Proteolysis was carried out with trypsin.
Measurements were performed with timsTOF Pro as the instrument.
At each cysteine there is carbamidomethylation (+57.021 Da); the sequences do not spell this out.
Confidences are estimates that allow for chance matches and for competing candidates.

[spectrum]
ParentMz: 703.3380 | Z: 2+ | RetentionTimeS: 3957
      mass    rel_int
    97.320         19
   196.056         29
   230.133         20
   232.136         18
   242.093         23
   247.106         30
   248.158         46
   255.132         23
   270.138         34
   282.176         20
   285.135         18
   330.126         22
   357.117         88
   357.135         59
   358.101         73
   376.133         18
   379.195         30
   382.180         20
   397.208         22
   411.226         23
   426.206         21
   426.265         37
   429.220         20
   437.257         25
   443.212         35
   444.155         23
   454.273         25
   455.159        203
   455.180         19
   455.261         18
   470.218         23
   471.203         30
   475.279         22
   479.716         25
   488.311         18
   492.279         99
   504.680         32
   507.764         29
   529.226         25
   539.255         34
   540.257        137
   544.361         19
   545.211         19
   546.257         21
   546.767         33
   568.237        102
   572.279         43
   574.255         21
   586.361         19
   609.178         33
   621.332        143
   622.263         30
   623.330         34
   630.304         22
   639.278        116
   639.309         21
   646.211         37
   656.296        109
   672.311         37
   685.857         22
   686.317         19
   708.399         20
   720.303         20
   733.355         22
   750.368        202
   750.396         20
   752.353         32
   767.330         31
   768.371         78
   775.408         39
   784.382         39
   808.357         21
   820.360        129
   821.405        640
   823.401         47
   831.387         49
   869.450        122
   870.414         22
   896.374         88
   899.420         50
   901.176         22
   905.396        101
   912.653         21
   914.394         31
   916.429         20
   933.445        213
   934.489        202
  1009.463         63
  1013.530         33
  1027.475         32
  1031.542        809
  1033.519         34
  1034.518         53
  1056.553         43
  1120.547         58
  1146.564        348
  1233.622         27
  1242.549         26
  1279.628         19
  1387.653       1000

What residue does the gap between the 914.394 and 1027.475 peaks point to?
Spacing 113.081 -> leucine or isoleucine (L/I), residue mass 113.084.

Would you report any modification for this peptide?
None to report.

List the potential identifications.
QMDPLAEELMTK (confident, 99%)

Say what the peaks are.
b2-H2O = 242.093 | y2 = 248.158 | int AEE = 330.126 | b3-H2O = 357.117 | b3-NH3 = 358.101 | y3 = 379.195 | int DPLA = 397.208 | int PLAE = 411.226 | int LAEE = 443.212 | b4-NH3 = 455.159 | y4 = 492.279 | y9-NH3++ = 507.764 | b5-NH3 = 568.237 | y5 = 621.332 | y11-H2O++ = 630.304 | b6-NH3 = 639.278 | y11++ = 639.309 | b6 = 656.296 | y6-NH3 = 733.355 | y6 = 750.368 | b7-H2O = 767.330 | y7 = 821.405 | b8-H2O = 896.374 | b8 = 914.394 | y8 = 934.489 | b9-H2O = 1009.463 | y9-H2O = 1013.530 | b9 = 1027.475 | y9 = 1031.542 | y10 = 1146.564 | b11-NH3 = 1242.549